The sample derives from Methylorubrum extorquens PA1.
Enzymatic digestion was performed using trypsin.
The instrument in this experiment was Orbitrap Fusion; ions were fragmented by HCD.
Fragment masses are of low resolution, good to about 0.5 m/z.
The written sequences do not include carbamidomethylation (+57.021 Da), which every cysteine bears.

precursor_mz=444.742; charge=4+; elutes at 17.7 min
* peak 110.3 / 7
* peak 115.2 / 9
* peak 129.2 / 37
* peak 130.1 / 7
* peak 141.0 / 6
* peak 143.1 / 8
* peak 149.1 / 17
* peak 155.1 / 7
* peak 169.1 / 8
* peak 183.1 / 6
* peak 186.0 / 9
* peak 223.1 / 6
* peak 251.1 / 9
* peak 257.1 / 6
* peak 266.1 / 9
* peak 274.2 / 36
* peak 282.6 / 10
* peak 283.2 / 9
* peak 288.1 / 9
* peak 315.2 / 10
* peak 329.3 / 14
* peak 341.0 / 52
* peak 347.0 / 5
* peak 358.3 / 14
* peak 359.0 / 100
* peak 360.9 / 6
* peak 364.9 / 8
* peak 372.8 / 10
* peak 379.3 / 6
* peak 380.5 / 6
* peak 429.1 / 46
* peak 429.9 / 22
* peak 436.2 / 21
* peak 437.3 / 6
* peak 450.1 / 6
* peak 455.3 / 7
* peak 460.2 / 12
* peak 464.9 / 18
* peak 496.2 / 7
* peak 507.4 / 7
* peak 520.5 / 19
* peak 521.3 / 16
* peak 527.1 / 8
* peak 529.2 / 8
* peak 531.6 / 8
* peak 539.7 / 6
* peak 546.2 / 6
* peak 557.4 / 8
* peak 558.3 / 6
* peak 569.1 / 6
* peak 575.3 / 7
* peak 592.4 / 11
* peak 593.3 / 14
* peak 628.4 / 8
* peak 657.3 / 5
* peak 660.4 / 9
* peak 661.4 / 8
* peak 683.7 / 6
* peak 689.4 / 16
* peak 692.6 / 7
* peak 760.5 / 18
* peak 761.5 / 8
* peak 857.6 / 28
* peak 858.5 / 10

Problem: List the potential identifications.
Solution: {"AAIHQAAGQAPATKGDRL": "confident"}

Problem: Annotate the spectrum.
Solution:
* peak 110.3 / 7 imm(H)
* peak 115.2 / 9 a2
* peak 129.2 / 37 ?
* peak 130.1 / 7 ?
* peak 141.0 / 6 ?
* peak 143.1 / 8 b2
* peak 149.1 / 17 ?
* peak 155.1 / 7 ?
* peak 169.1 / 8 ?
* peak 183.1 / 6 ?
* peak 186.0 / 9 ?
* peak 223.1 / 6 ?
* peak 251.1 / 9 ?
* peak 257.1 / 6 ?
* peak 266.1 / 9 ?
* peak 274.2 / 36 ?
* peak 282.6 / 10 ?
* peak 283.2 / 9 ?
* peak 288.1 / 9 ?
* peak 315.2 / 10 ?
* peak 329.3 / 14 ?
* peak 341.0 / 52 ?
* peak 347.0 / 5 ?
* peak 358.3 / 14 ?
* peak 359.0 / 100 ?
* peak 360.9 / 6 b8 2+
* peak 364.9 / 8 ?
* peak 372.8 / 10 ?
* peak 379.3 / 6 ?
* peak 380.5 / 6 ?
* peak 429.1 / 46 ?
* peak 429.9 / 22 ?
* peak 436.2 / 21 ?
* peak 437.3 / 6 ?
* peak 450.1 / 6 ?
* peak 455.3 / 7 ?
* peak 460.2 / 12 y4 or b10 2+
* peak 464.9 / 18 y9 2+
* peak 496.2 / 7 ?
* peak 507.4 / 7 ?
* peak 520.5 / 19 ?
* peak 521.3 / 16 ?
* peak 527.1 / 8 ?
* peak 529.2 / 8 y10 2+
* peak 531.6 / 8 ?
* peak 539.7 / 6 ?
* peak 546.2 / 6 ?
* peak 557.4 / 8 y11 2+
* peak 558.3 / 6 ?
* peak 569.1 / 6 ?
* peak 575.3 / 7 ?
* peak 592.4 / 11 b6
* peak 593.3 / 14 y12 2+
* peak 628.4 / 8 y13 2+
* peak 657.3 / 5 ?
* peak 660.4 / 9 ?
* peak 661.4 / 8 ?
* peak 683.7 / 6 ?
* peak 689.4 / 16 y6
* peak 692.6 / 7 ?
* peak 760.5 / 18 y7
* peak 761.5 / 8 y7 13C
* peak 857.6 / 28 y8
* peak 858.5 / 10 y8 13C

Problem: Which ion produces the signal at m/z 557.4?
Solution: The identity of the m/z 557.4 peak is y11 2+: the last 11 residues (GQAPATKGDRL), charge 2+.

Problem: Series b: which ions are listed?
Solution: b2, b6 and b8.

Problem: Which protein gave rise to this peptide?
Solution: Oxidoreductase, 2Fe-2S subunit (TK0001_0782, A0A2N9AJ47), residues 144 to 161; it is shared, with other genes numbering 1.